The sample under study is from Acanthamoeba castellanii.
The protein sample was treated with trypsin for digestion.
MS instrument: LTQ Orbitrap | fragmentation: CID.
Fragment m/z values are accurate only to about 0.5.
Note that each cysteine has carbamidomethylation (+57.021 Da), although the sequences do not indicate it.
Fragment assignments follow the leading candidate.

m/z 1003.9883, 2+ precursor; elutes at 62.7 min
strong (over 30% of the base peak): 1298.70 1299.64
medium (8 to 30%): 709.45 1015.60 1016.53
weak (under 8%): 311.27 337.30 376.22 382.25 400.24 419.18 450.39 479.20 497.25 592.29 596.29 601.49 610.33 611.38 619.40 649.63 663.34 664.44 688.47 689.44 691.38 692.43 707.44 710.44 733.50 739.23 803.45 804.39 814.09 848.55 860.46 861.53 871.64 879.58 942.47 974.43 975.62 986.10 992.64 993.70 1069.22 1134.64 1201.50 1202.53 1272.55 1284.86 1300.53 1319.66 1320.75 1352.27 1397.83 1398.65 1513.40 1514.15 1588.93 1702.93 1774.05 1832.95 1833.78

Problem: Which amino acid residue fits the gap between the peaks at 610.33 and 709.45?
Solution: Subtraction gives 99.12, which matches the residue mass of valine (V) (99.07).

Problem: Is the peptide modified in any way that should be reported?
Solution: The answer is no.

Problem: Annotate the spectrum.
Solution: 1298.70 is y11; 1299.64 is y11 13C; 709.45 is b6; 1015.60 is y9; 1016.53 is y9 13C; 688.47 is y6; 1201.50 is y10; 1397.83 is y12; 610.33 is b5; 710.44 is b6 13C; 974.43 is b8-H2O; 691.38 is b6-H2O; 601.49 is y10²⁺; 992.64 is b8; 382.25 is b3; 975.62 is b8-H2O 13C; 1588.93 is b14; 419.18 is y3; 1319.66 is b11; 689.44 is y6 13C; 803.45 is y7; 1202.53 is y10 13C; 692.43 is b6-H2O 13C; 1833.78 is b16 13C; 1832.95 is b16; 611.38 is b5 13C; 1320.75 is b11 13C

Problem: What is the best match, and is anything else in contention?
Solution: AYFIDVPWPDDPTAIMR
ID confidence: very strong, 99%